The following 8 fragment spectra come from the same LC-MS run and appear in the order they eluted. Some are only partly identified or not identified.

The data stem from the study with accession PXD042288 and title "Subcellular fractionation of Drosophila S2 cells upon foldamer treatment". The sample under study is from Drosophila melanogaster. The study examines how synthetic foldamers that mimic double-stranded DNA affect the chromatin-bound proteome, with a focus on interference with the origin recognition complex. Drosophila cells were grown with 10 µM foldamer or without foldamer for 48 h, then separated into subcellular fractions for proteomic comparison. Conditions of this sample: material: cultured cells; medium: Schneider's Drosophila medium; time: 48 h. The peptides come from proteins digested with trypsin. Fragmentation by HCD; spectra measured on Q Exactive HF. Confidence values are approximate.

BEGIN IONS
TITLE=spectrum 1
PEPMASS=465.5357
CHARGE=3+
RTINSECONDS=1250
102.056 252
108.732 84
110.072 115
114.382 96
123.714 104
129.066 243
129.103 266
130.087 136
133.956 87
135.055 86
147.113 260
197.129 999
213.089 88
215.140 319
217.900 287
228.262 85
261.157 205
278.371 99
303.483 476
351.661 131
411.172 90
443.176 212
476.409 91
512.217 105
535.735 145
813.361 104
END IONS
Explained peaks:
ion	m/z
a1	102.06
imm. H	110.07
y1-H2O	129.10
y1-NH3	130.09
y1	147.11
a2	215.14
y2	261.16
y6 2+	411.17
y8 2+	512.22
Possible peptides: {"EIETTM[Oxidation]EM[Oxidation]HNK": 0.90}
Calculated mass: 1393.5854 Da | Share of listed intensity explained: 34%

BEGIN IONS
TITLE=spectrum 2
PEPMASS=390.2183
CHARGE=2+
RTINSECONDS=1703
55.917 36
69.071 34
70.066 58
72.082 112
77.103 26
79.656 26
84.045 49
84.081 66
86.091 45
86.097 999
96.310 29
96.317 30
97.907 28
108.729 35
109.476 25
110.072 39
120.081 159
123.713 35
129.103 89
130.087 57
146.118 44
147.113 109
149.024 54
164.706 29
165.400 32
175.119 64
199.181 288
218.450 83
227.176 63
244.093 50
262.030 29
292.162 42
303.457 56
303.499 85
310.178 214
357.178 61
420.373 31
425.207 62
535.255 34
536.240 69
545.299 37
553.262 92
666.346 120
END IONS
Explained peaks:
ion	m/z
imm. K-NH3	84.08
imm. L/I	86.10
y1-H2O	129.10
y1-NH3	130.09
y1	147.11
a2	199.18
b2	227.18
int(GAD)	244.09
y2	310.18
int(IGAD)	357.18
y3	425.21
y5-H2O	535.26
y5-NH3	536.24
y5	553.26
y6	666.35
Possible peptides: {"IIGADYK": 0.40, "IGIADYK": 0.35}

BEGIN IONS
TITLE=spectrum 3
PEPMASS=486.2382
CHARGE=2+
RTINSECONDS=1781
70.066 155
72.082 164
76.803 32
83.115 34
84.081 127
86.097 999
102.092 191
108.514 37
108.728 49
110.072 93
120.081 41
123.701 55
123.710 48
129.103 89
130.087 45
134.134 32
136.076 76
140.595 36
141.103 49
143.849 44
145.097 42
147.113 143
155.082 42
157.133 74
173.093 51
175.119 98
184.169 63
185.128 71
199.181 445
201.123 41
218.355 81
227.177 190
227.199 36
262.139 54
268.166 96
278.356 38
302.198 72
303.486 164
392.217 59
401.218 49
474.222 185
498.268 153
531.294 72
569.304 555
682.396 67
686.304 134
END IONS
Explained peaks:
ion	m/z
imm. P	70.07
imm. K-NH3	84.08
imm. L/I	86.10
y1-H2O	129.10
y1-NH3	130.09
a2	145.10
y1	147.11
b2-H2O	155.08
b2	173.09
y2	262.14
b3-H2O	268.17
y4	474.22
y6	686.30
Possible peptides: {"ATIPDPDDK": 0.98}
Calculated mass: 970.4607 Da | Share of listed intensity explained: 40% | Source protein: Calreticulin (Calr, P29413)

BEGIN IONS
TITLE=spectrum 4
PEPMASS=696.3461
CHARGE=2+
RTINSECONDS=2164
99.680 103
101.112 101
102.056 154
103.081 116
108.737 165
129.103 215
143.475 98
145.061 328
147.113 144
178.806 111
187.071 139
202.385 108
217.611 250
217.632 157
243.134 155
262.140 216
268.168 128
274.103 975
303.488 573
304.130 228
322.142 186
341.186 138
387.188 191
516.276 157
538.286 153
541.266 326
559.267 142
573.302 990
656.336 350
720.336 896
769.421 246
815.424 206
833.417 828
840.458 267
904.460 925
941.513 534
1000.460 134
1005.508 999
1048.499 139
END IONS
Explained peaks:
ion	m/z
imm. E	102.06
y1-H2O	129.10
b2	145.06
y1	147.11
int(GE)	187.07
int(EL)	243.13
b3	274.10
b4	387.19
y6	516.28
b6-H2O	541.27
b6	559.27
y7	573.30
y8-CH4SO	656.34
y8	720.34
y9-CH4SO	769.42
y9-H2O	815.42
y9	833.42
y10-CH4SO	840.46
y10	904.46
y11-CH4SO	941.51
y11	1005.51
Possible peptides: {"SGELTAIM[Oxidation]GPSGAGK": 0.99}
Calculated mass: 1390.6762 Da | Share of listed intensity explained: 75%

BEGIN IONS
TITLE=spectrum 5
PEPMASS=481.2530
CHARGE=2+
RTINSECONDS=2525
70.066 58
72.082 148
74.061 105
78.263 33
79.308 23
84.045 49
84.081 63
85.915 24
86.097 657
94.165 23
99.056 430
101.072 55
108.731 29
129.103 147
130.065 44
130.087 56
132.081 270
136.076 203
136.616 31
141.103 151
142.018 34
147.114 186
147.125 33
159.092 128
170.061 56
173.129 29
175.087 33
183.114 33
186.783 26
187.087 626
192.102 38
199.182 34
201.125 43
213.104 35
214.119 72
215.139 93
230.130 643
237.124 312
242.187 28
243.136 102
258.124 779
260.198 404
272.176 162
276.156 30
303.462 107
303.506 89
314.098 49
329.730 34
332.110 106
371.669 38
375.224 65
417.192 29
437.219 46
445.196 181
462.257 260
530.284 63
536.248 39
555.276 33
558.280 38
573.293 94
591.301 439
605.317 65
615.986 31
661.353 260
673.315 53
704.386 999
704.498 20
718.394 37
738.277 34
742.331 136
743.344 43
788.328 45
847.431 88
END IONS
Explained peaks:
ion	m/z
imm. E-H2O	84.05
imm. K-NH3	84.08
imm. L/I	86.10
y1-H2O	129.10
y1-NH3	130.09
y1	147.11
imm. W	159.09
int(IE-CO)	215.14
a2	230.13
y2-H2O	242.19
int(IE)	243.14
b2	258.12
y2	260.20
int(ESD-H2O)	314.10
int(ESD)	332.11
y3	375.22
y7-NH3 2+	437.22
int(IESD)	445.20
y4	462.26
y5-H2O	573.29
y5	591.30
y6	704.39
Possible peptides: {"AWIESDLK": 0.99}
Calculated mass: 960.4916 Da | Share of listed intensity explained: 55% | Source protein: Large ribosomal subunit protein eL14 (Q5U0W4)

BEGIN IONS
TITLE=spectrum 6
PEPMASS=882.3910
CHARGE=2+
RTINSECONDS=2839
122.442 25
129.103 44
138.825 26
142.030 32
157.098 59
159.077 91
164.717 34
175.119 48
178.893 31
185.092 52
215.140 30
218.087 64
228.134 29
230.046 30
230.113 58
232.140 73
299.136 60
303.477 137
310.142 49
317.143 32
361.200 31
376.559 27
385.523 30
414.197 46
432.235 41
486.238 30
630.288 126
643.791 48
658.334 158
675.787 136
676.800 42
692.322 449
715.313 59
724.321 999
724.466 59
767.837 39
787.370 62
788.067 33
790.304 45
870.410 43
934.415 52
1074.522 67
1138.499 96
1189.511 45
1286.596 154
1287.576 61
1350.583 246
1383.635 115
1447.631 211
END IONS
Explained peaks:
ion	m/z
int(SP-CO)	157.10
b2	159.08
y1	175.12
int(SP)	185.09
b3	230.11
b4-H2O	299.14
int(PPD)	310.14
b4	317.14
y2	361.20
b5	414.20
y3	432.24
y11-CH4SO 2+	643.79
y5	658.33
y11 2+	675.79
y12-CH4SO 2+	692.32
y12-H2O 2+	715.31
y12 2+	724.32
y13 2+	767.84
y6	787.37
y7-CH4SO	870.41
y7	934.42
y9	1138.50
y11	1350.58
y12-CH4SO	1383.64
y12	1447.63
Possible peptides: {"TGASPPDGFM[Oxidation]EPEAWR": 0.99}
Calculated mass: 1762.7621 Da | Share of listed intensity explained: 72%

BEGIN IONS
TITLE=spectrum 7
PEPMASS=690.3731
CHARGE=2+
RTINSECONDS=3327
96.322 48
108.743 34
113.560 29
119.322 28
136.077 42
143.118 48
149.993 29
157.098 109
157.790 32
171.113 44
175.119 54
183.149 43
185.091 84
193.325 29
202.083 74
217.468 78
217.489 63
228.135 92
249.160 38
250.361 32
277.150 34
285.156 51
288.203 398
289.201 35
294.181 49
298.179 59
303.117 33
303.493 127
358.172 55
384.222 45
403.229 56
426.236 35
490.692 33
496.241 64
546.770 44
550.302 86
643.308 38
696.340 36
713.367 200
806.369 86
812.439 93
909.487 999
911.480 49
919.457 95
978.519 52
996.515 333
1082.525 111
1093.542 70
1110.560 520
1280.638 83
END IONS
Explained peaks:
ion	m/z
imm. Y	136.08
int(GI-CO)	143.12
b2	157.10
int(GI)	171.11
y1	175.12
int(SP)	185.09
int(NS)	202.08
int(IN)	228.14
int(GIN)	285.16
y2	288.20
b4	384.22
y3	403.23
y9-H2O 2+	546.77
y4	550.30
y5-NH3	696.34
y5	713.37
y6	812.44
y7	909.49
y8-H2O	978.52
y8	996.52
y9-NH3	1093.54
y9	1110.56
Possible peptides: {"VGINSPVYFDLR": 0.99}
Calculated mass: 1378.7245 Da | Share of listed intensity explained: 71% | Source protein: Uridine 5'-monophosphate synthase (r-l, Q01637)

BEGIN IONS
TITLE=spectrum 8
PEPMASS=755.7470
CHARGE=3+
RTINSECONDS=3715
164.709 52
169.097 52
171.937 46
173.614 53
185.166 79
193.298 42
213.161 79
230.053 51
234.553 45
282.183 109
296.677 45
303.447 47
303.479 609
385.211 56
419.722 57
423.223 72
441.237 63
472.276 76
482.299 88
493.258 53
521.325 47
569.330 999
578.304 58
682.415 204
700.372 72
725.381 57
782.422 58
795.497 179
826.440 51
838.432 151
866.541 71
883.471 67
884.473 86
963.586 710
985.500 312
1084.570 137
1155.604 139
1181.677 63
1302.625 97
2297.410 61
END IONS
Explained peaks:
ion	m/z
int(PA)	169.10
a2	185.17
b2	213.16
int(PAL)	282.18
b4	385.21
int(PPEV)	423.22
y4	472.28
y9 2+	482.30
y5	569.33
b6-H2O	578.30
y6	682.42
int(PNLEFV)	700.37
y7	795.50
b8	838.43
y8	866.54
y16-H2O 2+	883.47
y9	963.59
b9	985.50
b10	1084.57
b11	1155.60
y11	1181.68
b12	1302.63
Possible peptides: {"LVGDPNLEFVAM[Oxidation]PALLPPEVK": 0.99}
Calculated mass: 2264.2126 Da | Share of listed intensity explained: 72% | Source protein: GTP-binding nuclear protein Ran (Ran, Q9VZ23)